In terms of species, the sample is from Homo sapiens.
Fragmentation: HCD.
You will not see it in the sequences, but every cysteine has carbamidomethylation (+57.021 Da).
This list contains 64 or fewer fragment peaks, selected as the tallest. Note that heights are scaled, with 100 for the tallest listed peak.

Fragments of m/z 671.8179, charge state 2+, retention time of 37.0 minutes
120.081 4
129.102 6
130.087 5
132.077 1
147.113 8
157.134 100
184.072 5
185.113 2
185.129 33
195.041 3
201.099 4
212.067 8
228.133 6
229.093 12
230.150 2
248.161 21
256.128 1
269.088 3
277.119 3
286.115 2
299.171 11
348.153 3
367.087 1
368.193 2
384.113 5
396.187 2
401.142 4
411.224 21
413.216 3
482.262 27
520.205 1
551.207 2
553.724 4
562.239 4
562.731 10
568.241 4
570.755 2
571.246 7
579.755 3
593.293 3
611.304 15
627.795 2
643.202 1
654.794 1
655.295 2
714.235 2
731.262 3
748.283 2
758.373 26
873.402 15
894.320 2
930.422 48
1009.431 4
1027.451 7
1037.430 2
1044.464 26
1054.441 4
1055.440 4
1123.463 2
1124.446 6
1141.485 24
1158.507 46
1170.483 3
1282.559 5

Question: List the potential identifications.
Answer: AINNGDFEAYTK
Estimated probability: 0.99

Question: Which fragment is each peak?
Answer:
120.081	imm. F
129.102	y1-H2O
130.087	y1-NH3
147.113	y1
157.134	a2
185.129	b2
201.099	int(NN-CO)
228.133	int(IN)
229.093	int(NN)
230.150	y2-H2O
248.161	y2
277.119	int(FE)
286.115	int(NNG)
299.171	b3
348.153	int(FEA)
396.187	b4-NH3
401.142	int(NNGD)
411.224	y3
413.216	b4
482.262	y4
568.241	b6-NH3
570.755	y10-H2O 2+
571.246	y10-NH3 2+
579.755	y10 2+
593.293	y5-H2O
611.304	y5
758.373	y6
873.402	y7
930.422	y8
1044.464	y9
1141.485	y10-NH3
1158.507	y10

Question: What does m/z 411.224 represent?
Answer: The peak at m/z 411.224 comes from y3, that is, the last 3 residues (YTK), charge 1+.

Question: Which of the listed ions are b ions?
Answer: b2, b3 and b4.